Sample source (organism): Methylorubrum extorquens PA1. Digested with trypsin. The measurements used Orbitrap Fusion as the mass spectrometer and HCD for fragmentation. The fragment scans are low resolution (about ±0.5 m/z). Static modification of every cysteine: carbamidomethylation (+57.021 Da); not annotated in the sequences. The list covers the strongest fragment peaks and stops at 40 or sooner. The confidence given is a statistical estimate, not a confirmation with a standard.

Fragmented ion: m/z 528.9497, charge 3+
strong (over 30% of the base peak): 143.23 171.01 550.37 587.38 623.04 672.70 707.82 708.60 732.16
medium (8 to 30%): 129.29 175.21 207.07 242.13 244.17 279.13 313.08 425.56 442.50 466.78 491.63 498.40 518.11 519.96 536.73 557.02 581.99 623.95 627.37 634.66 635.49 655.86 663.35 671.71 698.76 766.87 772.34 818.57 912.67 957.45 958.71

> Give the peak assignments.
| m/z | ion |
|---|---|
| 175.21 | y1 +R |
| 536.73 | y9^2+ |
| 587.38 | y10^2+ +T |
| 623.04 | y11^2+ +A |
| 672.70 | y12^2+ +V |
| 707.82 | y13^2+ +A |
| 171.01 | b2 +AV |
| 242.13 | b3 +A |
| 663.35 | y12-H2O^2+ |
| 143.23 | a2 |

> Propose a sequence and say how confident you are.
- AVAVATPTTREPTDR [99%]

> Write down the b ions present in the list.
b2 and b3.

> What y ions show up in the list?
y1, y9, y10, y11, y12 and y13.

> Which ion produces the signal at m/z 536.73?
m/z 536.73 is labelled y9^2+, which refers to the last 9 residues (PTTREPTDR), charge 2+.

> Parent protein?
RNA polymerase sigma factor RpoD (rpoD, A0A2N9AYB8), residues 116 to 130.